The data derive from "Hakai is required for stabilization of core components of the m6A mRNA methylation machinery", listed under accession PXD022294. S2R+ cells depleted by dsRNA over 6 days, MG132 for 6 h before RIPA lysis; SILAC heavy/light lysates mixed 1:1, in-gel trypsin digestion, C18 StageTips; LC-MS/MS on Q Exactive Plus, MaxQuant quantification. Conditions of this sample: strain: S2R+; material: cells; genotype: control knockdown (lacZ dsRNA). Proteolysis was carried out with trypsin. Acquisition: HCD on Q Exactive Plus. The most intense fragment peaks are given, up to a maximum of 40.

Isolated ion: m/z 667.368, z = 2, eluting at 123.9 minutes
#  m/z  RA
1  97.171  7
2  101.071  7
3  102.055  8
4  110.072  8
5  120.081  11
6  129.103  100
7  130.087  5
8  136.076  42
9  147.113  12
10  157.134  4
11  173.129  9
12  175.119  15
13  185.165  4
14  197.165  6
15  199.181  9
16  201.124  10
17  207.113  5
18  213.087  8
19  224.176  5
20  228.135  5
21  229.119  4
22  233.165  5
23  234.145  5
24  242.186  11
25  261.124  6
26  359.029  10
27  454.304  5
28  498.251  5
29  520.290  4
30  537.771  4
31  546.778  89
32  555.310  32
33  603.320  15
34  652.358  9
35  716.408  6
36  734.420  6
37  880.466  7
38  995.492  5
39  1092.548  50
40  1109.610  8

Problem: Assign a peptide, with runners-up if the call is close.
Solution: KLPDLDKYWR
Confidence in the match: 99%

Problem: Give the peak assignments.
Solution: 136.076 = immonium Y, 175.119 = y1+, 201.124 = internal DL-CO, 213.087 = internal PD, 224.176 = b2-H2O+, 229.119 = internal DL, 242.186 = b2+, 498.251 = y7++, 537.771 = y8-H2O++, 546.778 = y8++, 603.320 = y9++, 652.358 = y4+, 880.466 = y6+, 995.492 = y7+, 1092.548 = y8+

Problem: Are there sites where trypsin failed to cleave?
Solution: The enzyme failed to cut after K1 and K7, giving a count of 2.

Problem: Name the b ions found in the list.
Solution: b2.

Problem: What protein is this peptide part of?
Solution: Pre-mRNA-processing factor 39 (Prp39, Q7KRW8), residues 361 to 370.